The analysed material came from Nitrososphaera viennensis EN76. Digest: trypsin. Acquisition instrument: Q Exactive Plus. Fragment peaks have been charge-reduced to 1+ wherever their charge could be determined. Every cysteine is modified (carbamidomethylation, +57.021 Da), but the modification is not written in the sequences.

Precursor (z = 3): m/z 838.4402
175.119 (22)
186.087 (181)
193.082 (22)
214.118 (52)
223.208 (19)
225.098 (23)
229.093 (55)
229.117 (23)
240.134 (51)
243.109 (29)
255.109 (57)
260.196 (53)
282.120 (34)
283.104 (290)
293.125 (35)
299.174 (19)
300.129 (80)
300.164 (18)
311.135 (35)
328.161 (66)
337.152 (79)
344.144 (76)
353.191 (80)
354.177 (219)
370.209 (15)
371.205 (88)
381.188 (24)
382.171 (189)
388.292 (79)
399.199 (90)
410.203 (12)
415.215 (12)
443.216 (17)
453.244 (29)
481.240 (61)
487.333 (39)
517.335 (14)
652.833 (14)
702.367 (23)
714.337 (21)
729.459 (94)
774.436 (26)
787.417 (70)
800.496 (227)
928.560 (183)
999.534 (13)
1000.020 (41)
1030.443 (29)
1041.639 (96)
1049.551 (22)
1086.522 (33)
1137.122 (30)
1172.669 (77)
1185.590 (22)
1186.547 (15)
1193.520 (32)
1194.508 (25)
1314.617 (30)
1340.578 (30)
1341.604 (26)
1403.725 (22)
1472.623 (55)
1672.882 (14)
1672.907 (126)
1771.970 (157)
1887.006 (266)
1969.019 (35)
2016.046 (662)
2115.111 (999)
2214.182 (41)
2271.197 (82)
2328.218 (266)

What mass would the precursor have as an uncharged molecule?
Take the m/z, subtract 1.00728, multiply what remains by 3, and you get 2512.299 Da.

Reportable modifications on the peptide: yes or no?
No, none to report.

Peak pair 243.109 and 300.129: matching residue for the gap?
Taking the difference yields 57.020, in agreement with glycine (G), residue mass 57.021.

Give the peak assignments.
186.087 (b2) | 214.118 (int(VN)) | 225.098 (b3-H2O) | 229.093 (int(NGG)) | 229.117 (int(VE)) | 243.109 (b3) | 260.196 (y2) | 282.120 (b4-H2O) | 283.104 (b4-NH3) | 300.129 (b4) | 328.161 (int(NGGV)) | 344.144 (int(VED)) | 371.205 (a5) | 381.188 (b5-H2O) | 382.171 (b5-NH3) | 388.292 (y3) | 399.199 (b5) | 443.216 (int(VVED)) | 481.240 (b6-NH3) | 517.335 (y4) | 652.833 (y11 2+) | 702.367 (y12 2+) | 774.436 (y7) | 787.417 (y14 2+) | 1000.020 (y18-NH3 2+) | 1049.551 (y19-NH3 2+) | 1403.725 (y12) | 1672.907 (y15) | 1771.970 (y16) | 1887.006 (y17) | 2016.046 (y18) | 2115.111 (y19) | 2214.182 (y20) | 2271.197 (y21) | 2328.218 (y22)

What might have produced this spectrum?
ANGGVVEDVVAVVNRMEGAEEKLK
Match probability: 0.98
Close rivals: nothing close